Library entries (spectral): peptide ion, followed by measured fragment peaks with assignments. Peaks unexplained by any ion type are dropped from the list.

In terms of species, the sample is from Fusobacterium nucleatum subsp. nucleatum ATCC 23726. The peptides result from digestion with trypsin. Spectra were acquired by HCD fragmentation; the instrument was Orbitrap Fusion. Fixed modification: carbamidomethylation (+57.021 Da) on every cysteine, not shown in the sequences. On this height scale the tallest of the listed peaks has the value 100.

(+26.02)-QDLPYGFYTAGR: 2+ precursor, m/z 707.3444
127.085,8 "a1"
136.075,14 "imm. Y"
155.080,3 "b1"
175.118,5 "y1"
232.141,4 "y2"
233.128,22 "internal PY-CO"
242.113,24 "a2"
252.101,3 "b2-H2O"
253.081,15 "b2-NH3"
261.121,4 "internal PY"
270.108,81 "b2"
303.176,4 "y3"
318.145,9 "internal PYG"
355.197,12 "a3"
383.193,12 "b3"
404.227,5 "y4"
567.290,17 "y5"
714.357,8 "y6"
771.379,45 "y7"
934.443,32 "y8"
1013.477,4 "y9-H2O"
1014.481,6 "y9-NH3"
1031.495,100 "y9"
1144.583,11 "y10"
How sure: 85%

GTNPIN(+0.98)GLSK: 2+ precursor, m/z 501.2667
129.102,43 "y1-H2O"
130.085,11 "y1-NH3"
131.082,18 "a2"
141.066,46 "b2-H2O"
147.112,29 "y1"
159.077,16 "b2"
183.150,23 "internal PI-CO"
211.147,8 "internal PI"
234.146,35 "y2"
255.111,25 "b3-H2O"
273.119,7 "b3"
365.212,44 "y7++"
404.253,35 "y4"
519.279,100 "y5"
632.365,31 "y6"
711.405,18 "y7-H2O"
729.417,85 "y7"
How sure: 99%